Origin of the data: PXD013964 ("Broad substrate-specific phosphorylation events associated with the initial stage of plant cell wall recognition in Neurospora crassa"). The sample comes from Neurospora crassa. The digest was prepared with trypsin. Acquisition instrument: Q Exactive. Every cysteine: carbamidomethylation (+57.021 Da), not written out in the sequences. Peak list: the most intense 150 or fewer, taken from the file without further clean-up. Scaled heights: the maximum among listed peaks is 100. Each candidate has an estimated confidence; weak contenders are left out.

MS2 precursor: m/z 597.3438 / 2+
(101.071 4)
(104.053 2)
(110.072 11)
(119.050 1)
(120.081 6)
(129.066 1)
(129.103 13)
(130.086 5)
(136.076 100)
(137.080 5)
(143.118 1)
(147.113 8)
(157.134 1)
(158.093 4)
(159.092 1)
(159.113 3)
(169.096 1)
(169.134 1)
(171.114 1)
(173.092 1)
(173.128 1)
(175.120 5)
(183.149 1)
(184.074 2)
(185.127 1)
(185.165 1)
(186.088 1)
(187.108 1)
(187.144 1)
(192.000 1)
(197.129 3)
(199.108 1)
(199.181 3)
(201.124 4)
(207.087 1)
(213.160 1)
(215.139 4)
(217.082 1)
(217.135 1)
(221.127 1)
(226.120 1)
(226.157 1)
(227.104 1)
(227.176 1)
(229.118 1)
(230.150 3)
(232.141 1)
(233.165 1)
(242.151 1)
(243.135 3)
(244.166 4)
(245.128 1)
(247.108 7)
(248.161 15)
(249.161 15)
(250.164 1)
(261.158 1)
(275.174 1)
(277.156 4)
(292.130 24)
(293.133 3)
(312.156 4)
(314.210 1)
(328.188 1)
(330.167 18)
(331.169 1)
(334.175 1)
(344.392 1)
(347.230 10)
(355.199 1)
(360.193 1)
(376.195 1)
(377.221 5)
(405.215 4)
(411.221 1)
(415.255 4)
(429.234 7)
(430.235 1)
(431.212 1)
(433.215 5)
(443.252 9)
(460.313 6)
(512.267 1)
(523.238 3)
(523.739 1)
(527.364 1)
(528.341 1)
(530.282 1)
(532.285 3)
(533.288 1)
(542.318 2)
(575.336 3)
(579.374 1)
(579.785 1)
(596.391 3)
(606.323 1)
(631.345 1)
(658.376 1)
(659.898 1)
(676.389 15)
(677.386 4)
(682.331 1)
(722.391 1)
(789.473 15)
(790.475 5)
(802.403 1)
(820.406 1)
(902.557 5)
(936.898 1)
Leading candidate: GAYLITDIVTK
Conf.: 99%
Modified residues: none
Calculated monoisotopic mass: 1192.6703 Da
Error: +2.3 ppm
Intensity explained: 76%
Cleavages seen: 9 of 10
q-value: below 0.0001
Taxon: Neurospora crassa
Neutral mass: 1192.673 Da
Stretches of unproven order: G1-A2
Peak identities: 147.113 (y1), 248.161 (y2), 347.230 (y3), 460.313 (y4), 575.336 (y5), 676.389 (y6), 789.473 (y7), 902.557 (y8), 129.066 (b2), 292.130 (b3), 405.215 (b4), 129.103 (y1-H2O), 130.086 (y1-NH3), 230.150 (y2-H2O), 658.376 (y6-H2O), 101.071 (a2), 377.221 (a4), 173.128 (int VT-CO), 185.165 (int IV-CO), 187.144 (int IT-CO), 197.129 (int IT-H2O), 199.181 (int LI-CO), 201.124 (int VT), 213.160 (int IV), 215.139 (int IT), 217.082 (int TD), 227.176 (int LI), 229.118 (int DI), 249.161 (int YL-CO), 277.156 (int YL), 312.156 (int ITD-H2O), 314.210 (int IVT), 328.188 (int DIV), 330.167 (int ITD), 429.234 (int TDIV), 443.252 (int LITD), 136.076 (imm Y), 137.080 (imm Y isotope), 250.164 (int YL-CO isotope), 293.133 (b3 isotope), 331.169 (int ITD isotope), 430.235 (int TDIV isotope), 677.386 (y6 isotope), 790.475 (y7 isotope)